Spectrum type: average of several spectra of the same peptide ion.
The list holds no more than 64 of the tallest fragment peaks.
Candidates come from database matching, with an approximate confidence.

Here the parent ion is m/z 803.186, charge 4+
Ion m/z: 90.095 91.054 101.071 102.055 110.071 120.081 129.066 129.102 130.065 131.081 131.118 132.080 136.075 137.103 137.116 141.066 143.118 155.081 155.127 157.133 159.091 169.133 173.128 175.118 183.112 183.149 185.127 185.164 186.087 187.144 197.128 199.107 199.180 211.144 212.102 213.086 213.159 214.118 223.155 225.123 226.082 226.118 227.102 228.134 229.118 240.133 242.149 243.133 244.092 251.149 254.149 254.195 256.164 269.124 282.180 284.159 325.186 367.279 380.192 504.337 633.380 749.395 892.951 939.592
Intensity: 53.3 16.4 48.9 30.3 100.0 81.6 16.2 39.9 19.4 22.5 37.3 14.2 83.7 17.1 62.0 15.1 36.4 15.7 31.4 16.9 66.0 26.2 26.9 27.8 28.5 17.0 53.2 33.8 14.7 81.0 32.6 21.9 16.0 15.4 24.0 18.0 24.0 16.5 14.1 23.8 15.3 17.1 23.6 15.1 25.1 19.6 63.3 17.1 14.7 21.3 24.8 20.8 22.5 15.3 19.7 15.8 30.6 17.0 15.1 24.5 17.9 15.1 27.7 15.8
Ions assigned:
  155.127 y1
  254.195 y2
  367.279 y3
  504.337 y4
  633.380 y5
  939.592 y8
  749.395 y13++
  892.951 y16++
  242.149 b2
  137.116 y1-H2O
  225.123 b2-NH3
  325.186 b3-H2O
  380.192 int. EHL
  101.071 immonium Q
  102.055 immonium E
  110.071 immonium H
Top hit: LQTLGLTQGTVVTISAEGEDEQK(+8.01)AVEHLVK(+8.01)
Conf.: probable
Calculated monoisotopic mass: 3208.7162 Da; Share of listed intensity explained: 29%; Cleavages seen: 9 of 29; From protein: Phosphocarrier protein HPr (ptsH, P0AA04); Residues: 50-79; Taxon: Escherichia coli; Stretches of unproven order: L1-Q2, T3-I14, S15-E17, G18-Q22, K23-V25

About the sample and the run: The specimen is from Escherichia coli. Fragmented using HCD.